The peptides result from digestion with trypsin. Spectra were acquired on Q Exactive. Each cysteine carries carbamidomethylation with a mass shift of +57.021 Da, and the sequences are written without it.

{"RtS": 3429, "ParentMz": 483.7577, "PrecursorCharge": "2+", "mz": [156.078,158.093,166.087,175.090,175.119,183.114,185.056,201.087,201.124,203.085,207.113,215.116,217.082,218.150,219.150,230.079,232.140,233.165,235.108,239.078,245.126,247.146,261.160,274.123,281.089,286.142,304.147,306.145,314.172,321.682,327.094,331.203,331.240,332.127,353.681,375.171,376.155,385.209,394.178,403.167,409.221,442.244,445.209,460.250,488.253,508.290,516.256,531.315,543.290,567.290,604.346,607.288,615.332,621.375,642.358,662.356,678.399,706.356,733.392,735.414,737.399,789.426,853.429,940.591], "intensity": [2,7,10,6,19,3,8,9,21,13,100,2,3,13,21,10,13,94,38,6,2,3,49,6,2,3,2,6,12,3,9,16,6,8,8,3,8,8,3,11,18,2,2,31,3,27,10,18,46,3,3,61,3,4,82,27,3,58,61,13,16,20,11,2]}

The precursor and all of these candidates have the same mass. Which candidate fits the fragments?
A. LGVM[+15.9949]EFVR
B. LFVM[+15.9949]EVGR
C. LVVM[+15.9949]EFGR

(B)
Looking at matched b and y ions, we get 2 for A, 9 for B and 3 for C.

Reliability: very strong
Fragment assignments:
- 175.119: y1
- 232.140: y2
- 460.250: y4
- 607.288: y5
- 304.147: y5²⁺
- 706.356: y6
- 353.681: y6²⁺
- 853.429: y7
- 261.160: b2
- 158.093: y1-NH3
- 215.116: y2-NH3
- 442.244: y4-H2O
- 543.290: y5-CH4SO
- 642.358: y6-CH4SO
- 321.682: y6-CH4SO²⁺
- 789.426: y7-CH4SO
- 233.165: a2
- 286.142: internal EVG
- 376.155: internal VM[+15.9949]E
- 394.178: internal FVM[+15.9949]